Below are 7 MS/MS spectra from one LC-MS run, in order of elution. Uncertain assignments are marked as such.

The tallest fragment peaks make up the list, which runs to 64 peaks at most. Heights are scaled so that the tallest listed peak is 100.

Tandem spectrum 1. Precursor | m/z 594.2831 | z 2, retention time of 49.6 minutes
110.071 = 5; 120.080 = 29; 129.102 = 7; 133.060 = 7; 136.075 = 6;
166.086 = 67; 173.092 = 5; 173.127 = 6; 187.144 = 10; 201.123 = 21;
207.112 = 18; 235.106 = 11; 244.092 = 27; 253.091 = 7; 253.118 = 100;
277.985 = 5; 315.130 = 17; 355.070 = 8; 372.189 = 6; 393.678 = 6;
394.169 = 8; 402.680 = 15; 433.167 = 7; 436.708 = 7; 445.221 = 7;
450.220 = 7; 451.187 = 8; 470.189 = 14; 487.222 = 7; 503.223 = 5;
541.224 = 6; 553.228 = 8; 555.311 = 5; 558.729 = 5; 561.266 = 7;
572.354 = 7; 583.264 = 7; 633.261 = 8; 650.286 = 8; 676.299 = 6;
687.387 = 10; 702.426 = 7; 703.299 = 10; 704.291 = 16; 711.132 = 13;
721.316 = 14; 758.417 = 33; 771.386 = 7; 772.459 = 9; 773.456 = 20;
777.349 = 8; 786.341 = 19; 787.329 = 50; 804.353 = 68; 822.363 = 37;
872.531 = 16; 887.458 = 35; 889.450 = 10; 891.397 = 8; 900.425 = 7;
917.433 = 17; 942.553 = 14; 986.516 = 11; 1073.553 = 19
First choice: QDKDYATISF (prob. 99%)
Fragment ions:
166.086: y1
253.118: y2
244.092: b2
372.189: b3
487.222: b4
650.286: b5
721.316: b6
822.363: b7
235.106: y2-H2O
470.189: b4-NH3
633.261: b5-NH3
703.299: b6-H2O
704.291: b6-NH3
804.353: b7-H2O
402.680: b7-H2O++
917.433: b8-H2O
503.223: b9-NH3++
173.092: internal AT
173.127: internal IS-CO
201.123: internal IS
120.080: immonium F
136.075: immonium Y

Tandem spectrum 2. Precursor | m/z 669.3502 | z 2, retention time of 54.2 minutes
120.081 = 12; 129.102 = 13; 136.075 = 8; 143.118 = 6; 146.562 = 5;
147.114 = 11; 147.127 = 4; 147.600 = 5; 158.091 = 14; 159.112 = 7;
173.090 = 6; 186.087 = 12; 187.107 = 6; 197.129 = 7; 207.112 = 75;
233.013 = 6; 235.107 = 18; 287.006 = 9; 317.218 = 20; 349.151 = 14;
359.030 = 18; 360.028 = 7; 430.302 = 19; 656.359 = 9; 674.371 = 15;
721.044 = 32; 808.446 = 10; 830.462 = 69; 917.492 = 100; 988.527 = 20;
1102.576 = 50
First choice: SFNASGVEDIGLK as its M+1 isotope (prob. 90%)
Fragment ions:
147.114: y1
317.218: y3
430.302: y4
674.371: y6
830.462: y8
917.492: y9
988.527: y10
1102.576: y11
235.107: b2
349.151: b3
129.102: y1-H2O
656.359: y6-H2O
207.112: a2
158.091: internal NA-CO
186.087: internal NA
120.081: immonium F

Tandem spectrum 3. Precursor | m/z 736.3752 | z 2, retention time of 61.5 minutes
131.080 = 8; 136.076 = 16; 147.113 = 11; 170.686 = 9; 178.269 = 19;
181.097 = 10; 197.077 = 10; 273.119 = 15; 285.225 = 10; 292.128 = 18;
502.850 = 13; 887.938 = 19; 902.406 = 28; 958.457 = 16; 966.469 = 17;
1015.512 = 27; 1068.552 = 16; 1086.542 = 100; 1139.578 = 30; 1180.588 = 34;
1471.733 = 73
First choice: SANIALVVYADGEK with a sodium ion in place of a proton (+21.982 Da) (unlocalised) (prob. 40%)
Fragment ions:
147.113: y1
902.406: y8
1015.512: y9
1086.542: y10
273.119: b3
1139.578: b11
1068.552: y10-H2O
131.080: a2
1471.733: precursor
136.076: immonium Y

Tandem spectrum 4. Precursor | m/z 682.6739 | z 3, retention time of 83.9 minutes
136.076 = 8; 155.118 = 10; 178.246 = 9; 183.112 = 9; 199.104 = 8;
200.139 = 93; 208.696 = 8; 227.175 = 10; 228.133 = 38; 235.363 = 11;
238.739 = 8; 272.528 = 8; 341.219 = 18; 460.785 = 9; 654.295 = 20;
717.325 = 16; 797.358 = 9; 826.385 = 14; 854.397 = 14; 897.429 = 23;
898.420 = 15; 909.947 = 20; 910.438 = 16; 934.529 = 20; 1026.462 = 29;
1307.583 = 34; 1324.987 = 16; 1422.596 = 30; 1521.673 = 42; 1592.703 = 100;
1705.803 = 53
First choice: NILIAVDGSHEAEW[Trp->Kynurenin]AFNR (prob. 80%)
Fragment ions:
826.385: y6
897.429: y7
1026.462: y8
1307.583: y11
654.295: y11++
1422.596: y12
1521.673: y13
1592.703: y14
1705.803: y15
909.947: y16++
228.133: b2
341.219: b3
200.139: a2
227.175: internal IL

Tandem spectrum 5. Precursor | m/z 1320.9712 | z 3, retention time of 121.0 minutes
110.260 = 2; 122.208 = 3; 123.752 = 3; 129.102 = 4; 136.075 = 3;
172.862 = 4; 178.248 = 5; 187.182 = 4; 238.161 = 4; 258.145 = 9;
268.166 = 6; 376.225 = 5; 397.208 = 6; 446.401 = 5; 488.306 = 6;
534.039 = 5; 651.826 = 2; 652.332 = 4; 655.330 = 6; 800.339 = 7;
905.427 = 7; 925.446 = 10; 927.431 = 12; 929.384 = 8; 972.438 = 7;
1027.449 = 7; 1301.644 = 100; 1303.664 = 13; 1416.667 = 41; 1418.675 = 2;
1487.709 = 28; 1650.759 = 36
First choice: GVSVEAELGTVGGQEDDVVADGIIYADPK[Acetyl]EC[Carbamidomethyl]QELVEK (prob. 40%)
Fragment ions:
488.306: y4
905.427: y7
1301.644: y10
1416.667: y11
1487.709: y12
1650.759: y13
258.145: y2-H2O
925.446: b10-H2O
129.102: a2
268.166: internal PK[Acetyl]
397.208: internal PK[Acetyl]E
136.075: immonium Y

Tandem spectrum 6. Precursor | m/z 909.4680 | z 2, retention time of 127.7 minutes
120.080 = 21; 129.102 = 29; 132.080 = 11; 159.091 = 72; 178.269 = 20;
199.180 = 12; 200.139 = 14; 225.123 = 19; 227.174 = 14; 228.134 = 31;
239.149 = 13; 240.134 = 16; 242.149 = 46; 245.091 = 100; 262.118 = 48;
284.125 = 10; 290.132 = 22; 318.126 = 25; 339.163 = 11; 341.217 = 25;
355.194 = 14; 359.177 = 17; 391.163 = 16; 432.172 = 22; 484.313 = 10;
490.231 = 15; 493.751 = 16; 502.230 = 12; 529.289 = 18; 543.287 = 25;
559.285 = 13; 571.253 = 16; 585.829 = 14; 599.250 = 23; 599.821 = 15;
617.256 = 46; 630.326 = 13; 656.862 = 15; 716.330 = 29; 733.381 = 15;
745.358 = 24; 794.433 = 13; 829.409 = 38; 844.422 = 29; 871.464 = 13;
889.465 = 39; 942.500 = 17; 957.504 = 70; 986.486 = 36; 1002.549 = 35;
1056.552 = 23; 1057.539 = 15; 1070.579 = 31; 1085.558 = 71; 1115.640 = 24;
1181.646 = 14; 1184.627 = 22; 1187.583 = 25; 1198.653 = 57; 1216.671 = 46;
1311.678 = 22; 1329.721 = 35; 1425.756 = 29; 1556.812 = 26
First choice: IQKPEGFADVLLNMWG (prob. 85%)
Fragment ions:
262.118: y2
733.381: y6
242.149: b2
871.464: b8
986.486: b9
493.751: b9++
1085.558: b10
543.287: b10++
1198.653: b11
599.821: b11++
1425.756: b13
1556.812: b14
716.330: y6-NH3
844.422: y15-NH3++
225.123: b2-NH3
284.125: internal PEG
341.217: internal LLN
355.194: internal KPE
359.177: internal LNM
391.163: internal GFAD
432.172: internal NMW
502.230: internal PEGFA
617.256: internal PEGFAD
120.080: immonium F
159.091: immonium W

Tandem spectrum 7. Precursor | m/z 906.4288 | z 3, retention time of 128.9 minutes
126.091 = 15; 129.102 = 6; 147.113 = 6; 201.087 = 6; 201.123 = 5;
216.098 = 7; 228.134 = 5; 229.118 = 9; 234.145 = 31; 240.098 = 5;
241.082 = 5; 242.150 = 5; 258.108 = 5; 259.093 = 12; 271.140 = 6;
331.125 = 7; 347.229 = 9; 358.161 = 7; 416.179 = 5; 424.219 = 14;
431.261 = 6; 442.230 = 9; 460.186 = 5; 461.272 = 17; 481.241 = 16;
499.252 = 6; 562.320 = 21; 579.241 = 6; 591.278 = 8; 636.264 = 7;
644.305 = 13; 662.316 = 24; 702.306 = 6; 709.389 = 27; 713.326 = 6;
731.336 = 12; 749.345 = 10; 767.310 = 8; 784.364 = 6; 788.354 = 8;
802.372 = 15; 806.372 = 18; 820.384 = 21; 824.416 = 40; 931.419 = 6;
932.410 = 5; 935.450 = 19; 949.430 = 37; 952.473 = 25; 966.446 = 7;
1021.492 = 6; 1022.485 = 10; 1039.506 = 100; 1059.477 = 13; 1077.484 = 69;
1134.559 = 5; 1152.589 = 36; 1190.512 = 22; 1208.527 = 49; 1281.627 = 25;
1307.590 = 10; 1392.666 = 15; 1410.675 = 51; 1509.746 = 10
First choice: [Acetyl]-EAAKGYSAEQMVEELSQDFTNISK (prob. 60%); alternatively EAAK[Acetyl]GYSAEQMVEELSQDFTNISK (prob. 5%)
The site of the modification is ambiguous.
Fragment ions (first sequence):
147.113: y1
234.145: y2
347.229: y3
461.272: y4
562.320: y5
709.389: y6
824.416: y7
952.473: y8
1039.506: y9
1152.589: y10
1281.627: y11
1410.675: y12
1509.746: y13
442.230: b4
499.252: b5
662.316: b6
749.345: b7
820.384: b8
949.430: b9
1077.484: b10
1208.527: b11
1307.590: b12
129.102: y1-H2O
935.450: y8-NH3
1021.492: y9-H2O
1022.485: y9-NH3
1392.666: y12-H2O
424.219: b4-H2O
481.241: b5-H2O
644.305: b6-H2O
731.336: b7-H2O
802.372: b8-H2O
931.419: b9-H2O
1059.477: b10-H2O
1190.512: b11-H2O
201.087: internal AE
201.123: internal LS
216.098: internal SQ
228.134: internal NI
229.118: internal VE
240.098: internal EQ-H2O
241.082: internal EE-H2O
258.108: internal EQ
259.093: internal EE
331.125: internal SQD
358.161: internal VEE
416.179: internal SAEQ
460.186: internal AEQM

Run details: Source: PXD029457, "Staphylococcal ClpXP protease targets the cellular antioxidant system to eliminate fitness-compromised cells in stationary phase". The sample under study is from Staphylococcus aureus. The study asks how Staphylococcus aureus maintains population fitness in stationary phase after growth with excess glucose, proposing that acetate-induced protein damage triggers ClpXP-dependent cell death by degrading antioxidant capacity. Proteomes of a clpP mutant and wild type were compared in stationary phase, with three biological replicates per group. The proteins had been digested by trypsin. Instrument for these spectra: Orbitrap Fusion Lumos.